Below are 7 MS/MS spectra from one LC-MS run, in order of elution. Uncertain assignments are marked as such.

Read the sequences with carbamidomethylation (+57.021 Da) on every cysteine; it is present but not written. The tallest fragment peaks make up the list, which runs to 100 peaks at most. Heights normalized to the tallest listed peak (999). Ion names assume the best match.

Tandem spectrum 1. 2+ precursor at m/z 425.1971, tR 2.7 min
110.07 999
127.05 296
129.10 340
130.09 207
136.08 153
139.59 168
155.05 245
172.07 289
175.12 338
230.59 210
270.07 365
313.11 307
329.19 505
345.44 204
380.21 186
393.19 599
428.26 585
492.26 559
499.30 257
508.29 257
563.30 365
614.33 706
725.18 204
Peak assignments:
175.12 → y1+
393.19 → y3+
492.26 → y4+
563.30 → y5+
172.07 → b2+
329.19 → y3-CH4SO+
428.26 → y4-CH4SO+
499.30 → y5-CH4SO+
614.33 → y6-CH4SO+
155.05 → b2-NH3+
270.07 → b3-NH3+
ID: GNDAVM[Oxidation]AR, 90%

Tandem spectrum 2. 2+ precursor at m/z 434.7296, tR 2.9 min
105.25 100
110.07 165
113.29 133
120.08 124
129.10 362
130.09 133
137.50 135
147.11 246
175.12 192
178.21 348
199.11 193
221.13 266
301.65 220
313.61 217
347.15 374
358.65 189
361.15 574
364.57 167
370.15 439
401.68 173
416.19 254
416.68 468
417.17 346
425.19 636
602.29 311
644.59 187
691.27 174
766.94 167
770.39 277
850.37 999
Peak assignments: no ion series assigned
ID: unassigned

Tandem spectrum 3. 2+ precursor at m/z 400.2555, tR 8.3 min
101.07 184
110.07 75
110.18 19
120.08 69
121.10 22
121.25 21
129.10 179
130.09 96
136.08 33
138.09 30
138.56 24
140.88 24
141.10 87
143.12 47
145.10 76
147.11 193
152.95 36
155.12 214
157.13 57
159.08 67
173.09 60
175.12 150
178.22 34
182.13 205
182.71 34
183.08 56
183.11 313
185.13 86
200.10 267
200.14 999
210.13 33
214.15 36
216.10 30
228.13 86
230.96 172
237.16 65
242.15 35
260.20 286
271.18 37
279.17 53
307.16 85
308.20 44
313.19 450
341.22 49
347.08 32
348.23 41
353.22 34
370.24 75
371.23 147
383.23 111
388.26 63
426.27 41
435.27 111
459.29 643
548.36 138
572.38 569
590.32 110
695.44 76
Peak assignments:
147.11 → y1+
260.20 → y2+
388.26 → y3+
459.29 → y4+
572.38 → y5+
228.13 → b2+
341.22 → b3+
129.10 → y1-H2O+
130.09 → y1-NH3+
370.24 → y3-H2O+
371.23 → y3-NH3+
210.13 → b2-H2O+
200.14 → a2+
157.13 → int(LA-CO)
185.13 → int(LA)
200.10 → int(AQ)
214.15 → int(QI-CO)
242.15 → int(QI)
313.19 → int(LAQ)
426.27 → int(LLAQ)
101.07 → immonium Q
ID: NLLAQIK, 75% / anything else, 25%

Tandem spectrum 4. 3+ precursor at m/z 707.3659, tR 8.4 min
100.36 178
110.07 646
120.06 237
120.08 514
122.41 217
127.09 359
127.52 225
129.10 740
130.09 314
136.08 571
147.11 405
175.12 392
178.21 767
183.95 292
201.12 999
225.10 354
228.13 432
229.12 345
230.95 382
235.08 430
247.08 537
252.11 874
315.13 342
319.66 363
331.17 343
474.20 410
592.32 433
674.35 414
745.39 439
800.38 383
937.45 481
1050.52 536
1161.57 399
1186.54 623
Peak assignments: no ion series assigned
ID: unidentified

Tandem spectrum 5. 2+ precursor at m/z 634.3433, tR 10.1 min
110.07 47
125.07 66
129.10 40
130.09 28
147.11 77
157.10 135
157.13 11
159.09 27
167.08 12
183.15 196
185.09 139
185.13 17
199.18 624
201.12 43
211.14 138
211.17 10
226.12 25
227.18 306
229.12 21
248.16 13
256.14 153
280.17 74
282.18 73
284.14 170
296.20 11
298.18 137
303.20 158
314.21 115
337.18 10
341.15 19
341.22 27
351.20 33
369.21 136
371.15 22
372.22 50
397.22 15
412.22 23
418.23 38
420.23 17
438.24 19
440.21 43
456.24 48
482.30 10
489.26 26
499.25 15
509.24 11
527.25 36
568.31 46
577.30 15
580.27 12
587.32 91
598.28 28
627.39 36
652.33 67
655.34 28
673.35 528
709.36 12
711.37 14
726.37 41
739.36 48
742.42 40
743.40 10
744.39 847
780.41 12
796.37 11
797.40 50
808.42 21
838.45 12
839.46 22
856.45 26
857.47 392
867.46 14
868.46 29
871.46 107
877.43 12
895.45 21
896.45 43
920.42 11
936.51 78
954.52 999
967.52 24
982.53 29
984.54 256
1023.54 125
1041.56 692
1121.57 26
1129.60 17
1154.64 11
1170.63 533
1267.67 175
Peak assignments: no ion series assigned
ID: no confident match

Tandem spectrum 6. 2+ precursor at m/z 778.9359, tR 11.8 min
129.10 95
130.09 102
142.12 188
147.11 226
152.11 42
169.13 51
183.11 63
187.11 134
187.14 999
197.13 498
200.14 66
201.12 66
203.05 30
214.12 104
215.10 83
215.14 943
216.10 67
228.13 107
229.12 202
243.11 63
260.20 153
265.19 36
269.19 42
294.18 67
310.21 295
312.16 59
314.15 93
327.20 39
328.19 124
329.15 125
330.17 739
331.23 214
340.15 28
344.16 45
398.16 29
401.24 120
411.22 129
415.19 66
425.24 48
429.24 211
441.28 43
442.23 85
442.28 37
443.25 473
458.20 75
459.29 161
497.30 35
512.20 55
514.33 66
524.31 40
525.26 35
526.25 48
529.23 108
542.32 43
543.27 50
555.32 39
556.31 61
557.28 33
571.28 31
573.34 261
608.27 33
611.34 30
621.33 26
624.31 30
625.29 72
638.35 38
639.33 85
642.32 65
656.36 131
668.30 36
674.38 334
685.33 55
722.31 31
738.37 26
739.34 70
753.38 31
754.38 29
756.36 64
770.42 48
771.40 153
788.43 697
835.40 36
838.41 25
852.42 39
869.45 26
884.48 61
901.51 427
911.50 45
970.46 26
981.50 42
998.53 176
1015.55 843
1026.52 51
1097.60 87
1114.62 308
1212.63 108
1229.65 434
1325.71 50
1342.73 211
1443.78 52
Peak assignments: no ion series assigned
ID: unassigned

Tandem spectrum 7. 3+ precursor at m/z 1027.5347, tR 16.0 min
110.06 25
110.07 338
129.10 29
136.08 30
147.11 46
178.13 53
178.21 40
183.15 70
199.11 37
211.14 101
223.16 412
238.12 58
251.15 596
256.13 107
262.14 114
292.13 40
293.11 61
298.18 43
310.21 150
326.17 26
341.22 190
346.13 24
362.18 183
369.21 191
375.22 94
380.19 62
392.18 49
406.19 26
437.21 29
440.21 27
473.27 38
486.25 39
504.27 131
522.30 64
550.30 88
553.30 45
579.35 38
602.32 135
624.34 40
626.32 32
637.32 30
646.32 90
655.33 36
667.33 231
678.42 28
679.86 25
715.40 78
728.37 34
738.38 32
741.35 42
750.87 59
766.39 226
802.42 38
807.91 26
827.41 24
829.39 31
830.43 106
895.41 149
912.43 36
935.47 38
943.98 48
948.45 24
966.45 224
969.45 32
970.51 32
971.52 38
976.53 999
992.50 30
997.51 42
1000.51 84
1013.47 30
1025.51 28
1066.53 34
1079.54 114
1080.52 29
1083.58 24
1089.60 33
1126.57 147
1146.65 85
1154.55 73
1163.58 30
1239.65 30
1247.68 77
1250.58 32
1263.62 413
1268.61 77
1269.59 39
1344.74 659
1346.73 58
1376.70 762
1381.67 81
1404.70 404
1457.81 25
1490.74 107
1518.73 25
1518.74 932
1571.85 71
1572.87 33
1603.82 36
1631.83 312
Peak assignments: no ion series assigned
ID: none found

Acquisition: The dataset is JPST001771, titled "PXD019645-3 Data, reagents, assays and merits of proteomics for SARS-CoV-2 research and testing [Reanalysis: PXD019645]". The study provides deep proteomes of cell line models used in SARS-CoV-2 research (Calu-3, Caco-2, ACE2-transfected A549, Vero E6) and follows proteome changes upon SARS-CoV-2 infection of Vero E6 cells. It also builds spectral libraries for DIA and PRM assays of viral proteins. Experimental condition: material: cells. Proteolytic enzyme: trypsin. Data were collected on Orbitrap Fusion Lumos.